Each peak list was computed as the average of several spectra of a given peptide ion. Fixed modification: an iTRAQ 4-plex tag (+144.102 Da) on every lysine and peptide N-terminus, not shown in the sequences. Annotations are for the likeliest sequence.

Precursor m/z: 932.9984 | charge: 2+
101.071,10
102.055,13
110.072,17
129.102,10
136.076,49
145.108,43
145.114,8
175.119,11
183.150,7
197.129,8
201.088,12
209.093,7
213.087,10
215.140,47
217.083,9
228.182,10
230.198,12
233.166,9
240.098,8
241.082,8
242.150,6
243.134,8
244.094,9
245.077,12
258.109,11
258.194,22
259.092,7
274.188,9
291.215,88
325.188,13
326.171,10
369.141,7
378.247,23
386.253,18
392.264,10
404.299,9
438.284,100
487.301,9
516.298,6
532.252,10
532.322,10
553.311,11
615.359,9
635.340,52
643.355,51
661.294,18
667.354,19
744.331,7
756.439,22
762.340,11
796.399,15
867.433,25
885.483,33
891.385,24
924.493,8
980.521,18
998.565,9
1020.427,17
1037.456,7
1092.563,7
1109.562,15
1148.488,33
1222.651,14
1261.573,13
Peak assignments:
y1 291.215
y2 438.284
y3 553.311
y4 667.354
y5 796.399
y6 867.433
y7 980.521
y8 1109.562
y9 1222.651
b1 258.194
b2 386.253
b4 643.355
b5 756.439
b6 885.483
b7 998.565
y1-17 274.188
a1 230.198
a3 487.301
a4 615.359
precursor-17(2+) 924.493
internal-AE 201.088
internal-LE-28 215.140
internal-QE-18 240.098
internal-QL 242.150
internal-LE 243.134
internal-EN 244.094
internal-QE 258.109
imm. Q 101.071
imm. E 102.055
tag ion 145.108
First choice: LQEQLELAENDFK (99%)
PTMs: only the fixed ones
Calculated mass: 1863.9822 Da
Explained intensity: 59%
Protein: Falcilysin (FLN, Q76NL8)

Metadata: Sample species: Plasmodium falciparum. MS2 fragmentation method: HCD.